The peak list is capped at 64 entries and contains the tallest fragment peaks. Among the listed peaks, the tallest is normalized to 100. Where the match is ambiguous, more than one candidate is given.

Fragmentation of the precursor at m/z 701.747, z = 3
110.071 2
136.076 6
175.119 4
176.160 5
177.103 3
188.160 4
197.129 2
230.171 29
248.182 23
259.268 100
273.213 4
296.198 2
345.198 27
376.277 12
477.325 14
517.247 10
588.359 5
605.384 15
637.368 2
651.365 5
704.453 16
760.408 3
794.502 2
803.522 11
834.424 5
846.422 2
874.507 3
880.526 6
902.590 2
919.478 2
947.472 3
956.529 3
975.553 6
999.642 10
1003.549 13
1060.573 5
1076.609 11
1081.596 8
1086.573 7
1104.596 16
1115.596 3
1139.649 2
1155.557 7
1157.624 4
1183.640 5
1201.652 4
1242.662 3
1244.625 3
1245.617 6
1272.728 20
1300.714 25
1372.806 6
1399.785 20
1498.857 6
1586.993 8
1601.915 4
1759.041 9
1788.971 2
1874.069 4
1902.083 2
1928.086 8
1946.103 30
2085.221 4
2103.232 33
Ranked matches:
1) [TMT6plex]-N[Deamidated]GDK[TMT6plex]ETPVVVQTK[TMT6plex] (prob. 0.99)
Molecular formula: C84[13C]12H162N19[15N]3O29
Theoretical neutral mass: 2102.2192 Da
Intensity explained: 53%
Backbone bonds with an ion: 11 of 12
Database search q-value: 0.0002
Source protein: Stage III sporulation protein AG (spoIIIAG, P49784)
Protein positions: 168-180
Measured neutral mass: 2102.219 Da
Assignments:
whole tag 230.171
internal-PVV 296.198
b_1 345.198
y_1 376.277
y_2 477.325
b_3 517.247
y_3-NH3 588.359
y_3 605.384
y_4 704.453
y_5 803.522
b_4 874.507
y_6 902.590
a_5 975.553
y_7 999.642
b_5 1003.549
a_6 1076.609
b_6 1104.596
b_7-H2O 1183.640
b_7 1201.652
a_8 1272.728
b_8 1300.714
b_9 1399.785
b_10 1498.857
y_10 1586.993
y_12 1759.041
precursor 2103.232

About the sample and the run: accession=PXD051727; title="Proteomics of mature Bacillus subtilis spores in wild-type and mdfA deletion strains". Source species: Bacillus subtilis PY79. Enzyme: trypsin. What were the spectra measured on? Orbitrap Fusion.